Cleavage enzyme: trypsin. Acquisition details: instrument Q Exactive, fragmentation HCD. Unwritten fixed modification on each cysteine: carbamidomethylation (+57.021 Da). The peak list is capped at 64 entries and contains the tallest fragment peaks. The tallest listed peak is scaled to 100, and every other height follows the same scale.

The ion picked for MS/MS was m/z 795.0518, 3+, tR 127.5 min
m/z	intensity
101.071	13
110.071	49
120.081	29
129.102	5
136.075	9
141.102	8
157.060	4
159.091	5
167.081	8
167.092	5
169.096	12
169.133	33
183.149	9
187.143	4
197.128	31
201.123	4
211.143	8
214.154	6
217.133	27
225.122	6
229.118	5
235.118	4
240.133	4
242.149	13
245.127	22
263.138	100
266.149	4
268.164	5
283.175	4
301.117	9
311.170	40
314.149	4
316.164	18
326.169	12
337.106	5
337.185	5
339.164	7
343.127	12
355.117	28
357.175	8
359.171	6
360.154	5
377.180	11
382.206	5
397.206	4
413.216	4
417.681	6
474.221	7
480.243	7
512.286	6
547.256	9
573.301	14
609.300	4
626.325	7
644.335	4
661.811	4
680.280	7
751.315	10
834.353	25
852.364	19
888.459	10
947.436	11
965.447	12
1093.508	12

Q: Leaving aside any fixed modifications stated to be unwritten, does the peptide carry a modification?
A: No modifications to list.

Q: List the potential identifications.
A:
  CGHPLDATIQLDSSPFAPVNPF (firm)

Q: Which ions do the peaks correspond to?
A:
m/z 263.138: y2
m/z 377.180: y3
m/z 573.301: y5
m/z 644.335: y6
m/z 888.459: y8
m/z 355.117: b3
m/z 680.280: b6
m/z 751.315: b7
m/z 852.364: b8
m/z 965.447: b9
m/z 1093.508: b10
m/z 547.256: b10(2+)
m/z 245.127: y2-H2O
m/z 359.171: y3-H2O
m/z 360.154: y3-NH3
m/z 337.106: b3-H2O
m/z 834.353: b8-H2O
m/z 417.681: b8-H2O(2+)
m/z 947.436: b9-H2O
m/z 474.221: b9-H2O(2+)
m/z 141.102: internal AP-CO
m/z 169.096: internal AP
m/z 169.133: internal PV-CO
m/z 183.149: internal PL-CO
m/z 197.128: internal PV
m/z 201.123: internal LD-CO
m/z 211.143: internal PL
m/z 214.154: internal IQ-CO
m/z 229.118: internal LD
m/z 235.118: internal HP
m/z 242.149: internal IQ
m/z 268.164: internal APV
m/z 311.170: internal PVN
m/z 316.164: internal PFA
m/z 326.169: internal PLD
m/z 357.175: internal QLD
m/z 382.206: internal APVN
m/z 397.206: internal PLDA
m/z 413.216: internal PFAP
m/z 512.286: internal PFAPV
m/z 626.325: internal PFAPVN
m/z 101.071: imm. Q
m/z 110.071: imm. H
m/z 120.081: imm. F

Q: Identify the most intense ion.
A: m/z 263.138 corresponds to y2, i.e. the last 2 residues (PF), charge 1+.

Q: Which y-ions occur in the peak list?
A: y2, y3, y5, y6 and y8.